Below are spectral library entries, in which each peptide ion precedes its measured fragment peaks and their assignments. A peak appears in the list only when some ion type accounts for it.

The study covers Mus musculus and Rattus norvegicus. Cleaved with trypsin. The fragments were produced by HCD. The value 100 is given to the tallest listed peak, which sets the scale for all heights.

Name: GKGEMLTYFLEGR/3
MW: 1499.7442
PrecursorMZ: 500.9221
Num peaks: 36
104.053 6 imm. M
120.081 100 imm. F
136.076 99 imm. Y
158.092 8 y1-17
175.119 24 y1
186.124 11 b2
187.072 4 internal GE
187.144 3 internal LT-28
215.114 6 y2-17
215.138 7 internal LT
232.140 39 y2
233.165 10 internal FL-28
237.123 10 internal TY-28
237.636 5 y4^2+
261.160 4 internal FL
265.118 4 internal TY
311.170 5 y5^2+
318.112 8 internal GEM
343.167 7 y3-18
361.182 51 y3
372.186 6 b4
392.708 4 y6^2+
431.194 4 internal GEML
474.267 83 y4
503.232 13 b5
588.316 3 a6
598.303 3 b6-18
616.316 12 b6
621.333 81 y5
699.350 18 b7-18
717.357 13 b7
784.397 33 y6
862.403 5 b8-18
880.419 11 b8
885.448 12 y7
1027.496 5 b9
ID confidence: 99%

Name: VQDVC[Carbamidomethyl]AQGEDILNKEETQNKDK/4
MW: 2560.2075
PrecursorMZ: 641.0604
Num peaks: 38
101.071 33 imm. Q
102.055 25 imm. E
129.102 39 y1-18
130.086 13 y1-17
133.043 45 imm. C(cam)
147.112 25 y1
187.107 39 y3-17^2+
200.103 13 internal AQ
211.107 23 b2-17
215.103 10 internal DV
228.134 37 b2
244.092 16 internal QD
262.141 10 y2
302.097 14 internal GED
343.161 41 b3
360.134 11 internal C[Carbamidomethyl]AQ
375.133 14 internal DVC[Carbamidomethyl]
442.229 14 b4
602.258 23 b5
617.308 21 y10^2+
673.847 31 y11^2+
707.332 10 y18^3+
730.395 16 y12^2+
733.382 13 y6
779.390 15 y13-17^2+
787.902 31 y13^2+
852.418 11 y14^2+
862.425 13 y7
863.415 11 y7 isotope
871.928 10 y15-18^2+
872.427 18 y15-17^2+
880.933 100 y15^2+
936.453 38 y16-17^2+
944.964 17 y16^2+
980.483 29 y17^2+
991.466 19 y8
1060.497 20 y18^2+
1233.607 12 y10
ID confidence: 99%

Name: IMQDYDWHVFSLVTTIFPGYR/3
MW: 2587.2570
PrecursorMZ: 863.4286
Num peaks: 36
101.071 19 imm. Q
104.053 13 imm. M
110.071 13 imm. H
120.081 30 imm. F
136.076 18 imm. Y
159.091 11 imm. W
173.128 6 internal SL-28
175.119 25 y1
201.122 11 internal SL
215.138 7 internal TI
217.137 74 a2
237.133 6 internal HV
244.092 9 internal QD
245.131 26 b2
260.105 12 internal MQ
373.191 7 b3
375.132 8 internal MQD
475.229 21 y4-17
492.257 62 y4
639.324 86 y5
702.796 13 b11-18^2+
703.306 8 b11-17^2+
711.806 9 b11^2+
752.412 41 y6
753.402 12 y6 isotope
853.453 47 y7
954.500 100 y8
1053.573 30 y9
1089.450 8 b8
1164.070 11 y19-17^2+
1166.660 11 y10
1188.511 9 b9
1238.092 11 y20^2+
1253.681 18 y11
1400.751 27 y12
1499.827 9 y13
ID confidence: 99%